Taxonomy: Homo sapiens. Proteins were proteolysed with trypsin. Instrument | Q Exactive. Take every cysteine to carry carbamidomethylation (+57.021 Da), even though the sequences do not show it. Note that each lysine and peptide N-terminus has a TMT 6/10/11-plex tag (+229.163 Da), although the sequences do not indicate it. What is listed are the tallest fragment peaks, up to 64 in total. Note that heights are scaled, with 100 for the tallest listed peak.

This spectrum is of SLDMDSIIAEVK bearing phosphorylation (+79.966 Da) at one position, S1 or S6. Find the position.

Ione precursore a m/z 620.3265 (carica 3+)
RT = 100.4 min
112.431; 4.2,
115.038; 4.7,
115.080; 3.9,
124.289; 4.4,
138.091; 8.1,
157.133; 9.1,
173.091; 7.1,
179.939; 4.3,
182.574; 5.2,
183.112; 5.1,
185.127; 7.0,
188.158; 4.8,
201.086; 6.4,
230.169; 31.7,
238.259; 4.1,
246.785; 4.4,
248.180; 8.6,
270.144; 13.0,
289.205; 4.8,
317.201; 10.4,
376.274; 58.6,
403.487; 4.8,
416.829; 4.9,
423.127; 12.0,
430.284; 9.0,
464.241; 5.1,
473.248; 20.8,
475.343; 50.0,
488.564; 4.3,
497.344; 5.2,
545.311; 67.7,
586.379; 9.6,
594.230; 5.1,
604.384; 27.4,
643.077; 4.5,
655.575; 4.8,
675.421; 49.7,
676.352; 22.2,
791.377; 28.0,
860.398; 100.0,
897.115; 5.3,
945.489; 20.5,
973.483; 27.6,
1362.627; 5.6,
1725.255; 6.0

The ions b3 at 545.311, b4 at 676.352 and b5 at 791.377 fit S6 and not S1. Answer: S6 (SLDMDS[Phospho]IIAEVK).

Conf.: 99%
Fragment assignments: {"157.13": "int IA-CO", "173.09": "int AE-CO", "185.13": "int IA", "201.09": "int AE", "230.17": "cleaved tag", "289.21": "a1", "317.20": "b1", "376.27": "y1", "430.28": "b2", "475.34": "y2", "545.31": "b3", "586.38": "y3-H2O", "604.38": "y3", "675.42": "y4", "676.35": "b4", "791.38": "b5", "860.40": "b6-H3PO4", "973.48": "b7-H3PO4"}